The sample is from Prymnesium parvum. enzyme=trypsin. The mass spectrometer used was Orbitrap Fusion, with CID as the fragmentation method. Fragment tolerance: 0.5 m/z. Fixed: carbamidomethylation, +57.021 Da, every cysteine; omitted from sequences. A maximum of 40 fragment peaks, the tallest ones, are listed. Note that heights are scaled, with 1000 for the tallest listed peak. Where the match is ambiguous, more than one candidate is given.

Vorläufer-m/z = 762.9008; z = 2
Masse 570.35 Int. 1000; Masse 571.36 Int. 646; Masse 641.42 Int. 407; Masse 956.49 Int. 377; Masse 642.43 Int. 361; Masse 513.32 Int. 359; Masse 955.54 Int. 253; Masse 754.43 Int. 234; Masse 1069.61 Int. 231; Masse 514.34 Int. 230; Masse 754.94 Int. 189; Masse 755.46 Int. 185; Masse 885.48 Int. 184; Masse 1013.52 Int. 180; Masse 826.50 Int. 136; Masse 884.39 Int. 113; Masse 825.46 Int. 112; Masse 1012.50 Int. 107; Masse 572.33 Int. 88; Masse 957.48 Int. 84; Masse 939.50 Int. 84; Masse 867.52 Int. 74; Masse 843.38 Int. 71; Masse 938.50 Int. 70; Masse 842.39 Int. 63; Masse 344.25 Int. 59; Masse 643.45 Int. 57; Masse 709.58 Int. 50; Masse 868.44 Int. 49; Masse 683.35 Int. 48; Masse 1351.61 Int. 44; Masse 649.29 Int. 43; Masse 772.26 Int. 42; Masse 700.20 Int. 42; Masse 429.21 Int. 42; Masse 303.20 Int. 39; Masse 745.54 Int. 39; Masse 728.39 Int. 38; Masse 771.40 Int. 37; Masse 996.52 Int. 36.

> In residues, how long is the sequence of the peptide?
The peptide is 14 residues long.

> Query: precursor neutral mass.
By the relation M = (m/z − 1.00728) × 2, M is 1523.787 Da.

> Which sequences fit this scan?
IDDINEALAGPLQR (99%)

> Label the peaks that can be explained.
303.20 → y2
344.25 → b3
429.21 → a4
513.32 → y4
570.35 → y5
641.42 → y6
683.35 → b6-NH3
700.20 → b6
754.43 → y7
771.40 → b7
825.46 → y8
867.52 → b8-NH3
868.44 → b8-NH3 M+1
884.39 → b8
938.50 → b9-NH3
955.54 → b9
1012.50 → b10

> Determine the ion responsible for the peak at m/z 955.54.
Peak at m/z 955.54, assigned b9: the first 9 residues (IDDINEALA), charge 1+.

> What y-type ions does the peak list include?
y2, y4, y5, y6, y7 and y8.